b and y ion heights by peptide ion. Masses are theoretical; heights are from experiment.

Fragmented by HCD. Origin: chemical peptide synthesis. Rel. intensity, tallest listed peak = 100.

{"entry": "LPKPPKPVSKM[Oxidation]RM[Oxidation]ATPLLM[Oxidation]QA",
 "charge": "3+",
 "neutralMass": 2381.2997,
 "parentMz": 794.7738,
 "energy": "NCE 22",
 "Mz": [211.144,218.114,339.239,365.149,478.233,688.370,797.452,847.976,953.044,974.015,1009.586,1022.541,1083.104,1086.589],
 "relInt": [11,50,38,51,15,48,14,71,47,10,100,67,89,9],
 "annotation": ["b2+","y2+","b3+","y3+","y4+","y6+","b14++","b15++","b17++","y17++","b18++","y18++","b19++","y19++"]}

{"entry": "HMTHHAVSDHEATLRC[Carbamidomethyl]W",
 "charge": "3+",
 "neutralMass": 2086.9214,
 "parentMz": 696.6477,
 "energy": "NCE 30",
 "Mz": [205.097,269.107,322.640,358.158,365.128,370.154,407.693,451.208,507.213,508.722,521.229,536.753,577.251,594.267,634.313,637.783,641.773,644.272,677.291,687.317,715.309,722.836,727.815,735.361,791.365,806.398,814.378,859.894,901.410,910.418,935.440,975.939,1016.437,1072.499,1187.526,1274.558,1373.627,1444.664,1581.723],
 "relInt": [6,98,27,35,13,39,17,4,23,35,14,61,48,8,20,26,74,16,27,24,14,35,7,46,75,100,17,45,14,91,75,37,38,30,8,25,14,18,5],
 "annotation": ["y1+","b2+","b5++","b6++","y2+","b3+","b7++","b8++","b4+","b9++","y3+","y8++","b10++","y9++","y4+","y10++","b11++","b5+","b12++","y11++","b6+","y12++","b13++","y5+","y13++","y6+","b7+","y14++","b8+","y15++","y7+","y16++","b9+","y8+","y9+","y10+","y11+","y12+","y13+"]}

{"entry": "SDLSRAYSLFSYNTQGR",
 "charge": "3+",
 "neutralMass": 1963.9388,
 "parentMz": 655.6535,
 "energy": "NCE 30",
 "Mz": [175.119,203.066,231.127,232.140,280.145,288.148,315.664,316.150,360.199,369.680,397.196,403.182,413.196,440.712,461.247,486.730,497.254,543.272,559.283,570.788,575.290,614.304,630.321,738.353,781.889,793.384,803.381,825.385,825.405,880.416,881.947,939.461,972.453,993.500,1085.537,1140.568,1172.569,1227.600,1390.664],
 "relInt": [8,11,1,17,1,2,1,3,20,8,3,1,4,10,45,7,7,1,8,2,90,5,8,53,1,12,1,100,100,40,7,2,33,65,2,15,2,10,2],
 "annotation": ["y1+","b2+","y4++","y2+","b5++","y5++","b6++","b3+","y3+","y6++","b7++","b4+","y7++","b8++","y4+","y8++","b9++","y9++","b5+","b10++","y5+","b11++","b6+","y6+","y13++","b7+","b14++","y7+","y14++","b8+","y15++","y16++","y8+","b9+","y9+","b10+","y10+","b11+","b12+"]}

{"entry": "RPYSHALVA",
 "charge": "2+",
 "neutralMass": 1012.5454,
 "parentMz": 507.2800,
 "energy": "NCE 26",
 "Mz": [189.123,254.161,302.207,321.161,356.680,373.245,413.222,417.224,462.756,504.257,510.303,641.315,712.353,825.437,857.452,924.505],
 "relInt": [8,1,1,17,78,1,100,1,45,1,1,7,16,14,1,1],
 "annotation": ["y2+","b2+","y3+","b5++","b6++","y4+","b7++","b3+","b8++","b4+","y5+","b5+","b6+","b7+","y8+","b8+"]}

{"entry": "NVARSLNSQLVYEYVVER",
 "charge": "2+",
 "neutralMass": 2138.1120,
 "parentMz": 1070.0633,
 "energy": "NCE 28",
 "Mz": [175.119,214.119,304.162,403.230,441.257,665.362,737.886,819.418,868.952,957.468,1169.620,1384.711,1474.765],
 "relInt": [100,13,8,11,29,63,25,10,10,32,9,13,29],
 "annotation": ["y1+","b2+","y2+","y3+","b4+","y5+","b13++","b14++","b15++","y7+","y9+","y11+","b13+"]}

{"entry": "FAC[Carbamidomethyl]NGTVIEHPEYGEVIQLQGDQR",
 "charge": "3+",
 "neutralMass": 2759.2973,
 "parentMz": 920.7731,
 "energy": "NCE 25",
 "Mz": [219.113,303.178,379.143,422.717,475.226,603.284,716.369,750.324,759.838,816.405,844.427,852.870,884.934,902.404,949.456,957.511,1005.998,1022.975,1055.532,1056.580,1106.056,1129.510,1134.566,1185.622,1191.588,1242.644,1271.603,1307.122,1405.707,1631.802,1803.801,1916.885],
 "relInt": [55,77,68,13,64,63,78,12,10,39,89,9,20,27,25,67,51,13,44,20,47,24,99,10,92,22,100,19,16,33,12,11],
 "annotation": ["b2+","y2+","b3+","y7++","y4+","y5+","y6+","b7+","b13++","y14++","y7+","b15++","y15++","b16++","y16++","y8+","y17++","b18++","y18++","y9+","y19++","b10+","y20++","y10+","y21++","y11+","y22++","y23++","y12+","y14+","b16+","b17+"]}

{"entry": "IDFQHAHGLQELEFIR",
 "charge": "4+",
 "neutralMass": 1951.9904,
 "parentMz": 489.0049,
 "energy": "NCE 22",
 "Mz": [175.119,218.139,229.118,282.661,288.203,339.203,383.193,425.204,426.207,435.271,453.714,463.902,467.753,504.245,506.916,510.257,564.314,574.286,575.634,613.976,638.807,641.304,677.398,695.349,712.341,725.383,759.870,789.413,806.441,833.405,849.400,906.422,1019.506],
 "relInt": [5,3,2,1,5,3,3,1,11,31,1,1,1,1,1,3,50,19,2,6,100,1,6,14,1,1,6,1,2,1,1,1,1],
 "annotation": ["y1+","y3++","b2+","y4++","y2+","y5++","b10+++","b7++","b11+++","y3+","b8++","b12+++","y7++","b4+","b13+++","b9++","y4+","b10++","y14+++","y15+++","b11++","b5+","y5+","b12++","b6+","y12++","b13++","y13++","y6+","b14++","b7+","b8+","b9+"]}

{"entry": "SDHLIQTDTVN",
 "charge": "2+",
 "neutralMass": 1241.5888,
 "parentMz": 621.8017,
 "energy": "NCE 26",
 "Mz": [133.061,232.129,333.177,340.125,347.680,398.203,453.209,455.717,506.241,549.251,555.775,566.293,677.310,694.352,795.400,910.427,1011.474,1110.543],
 "relInt": [35,13,3,10,2,5,34,18,94,2,9,63,4,65,24,50,100,13],
 "annotation": ["y1+","y2+","y3+","b3+","b6++","b7++","b4+","b8++","b9++","y5+","b10++","b5+","y6+","b6+","b7+","b8+","b9+","b10+"]}

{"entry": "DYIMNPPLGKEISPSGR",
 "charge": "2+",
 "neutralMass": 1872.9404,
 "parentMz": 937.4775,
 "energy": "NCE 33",
 "Mz": [175.119,279.098,392.182,416.225,503.257,522.296,523.222,570.822,616.341,619.349,637.265,676.370,741.890,745.384,798.432,873.479,930.500,1043.584,1140.637,1237.690,1351.733,1482.773],
 "relInt": [2,43,39,9,9,1,4,10,8,100,1,9,4,8,3,4,12,5,23,65,14,7],
 "annotation": ["y1+","b2+","b3+","y4+","y5+","y10++","b4+","y11++","y6+","y12++","b5+","y13++","y14++","y7+","y15++","y8+","y9+","y10+","y11+","y12+","y13+","y14+"]}

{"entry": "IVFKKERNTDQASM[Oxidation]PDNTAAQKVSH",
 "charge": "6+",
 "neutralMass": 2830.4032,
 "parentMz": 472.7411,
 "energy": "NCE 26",
 "Mz": [156.077,213.160,243.109,281.156,335.188,342.177,370.706,389.863,411.231,421.230,438.875,453.917,470.272,477.597,478.251,506.607,535.765,555.619,584.291,598.331,616.343,626.312,669.368,680.373,715.891,740.405,759.407],
 "relInt": [59,23,23,1,9,12,13,35,9,23,2,33,13,18,63,16,11,5,100,9,11,3,24,25,25,14,11],
 "annotation": ["y1+","b2+","y2+","y8+++","y6++","y3+","y7++","y11+++","b10+++","y8++","y12+++","b11+++","y4+","b12+++","y9++","b13+++","y10++","b14+++","y11++","y5+","b10++","b16+++","y6+","b11++","b12++","y7+","b13++"]}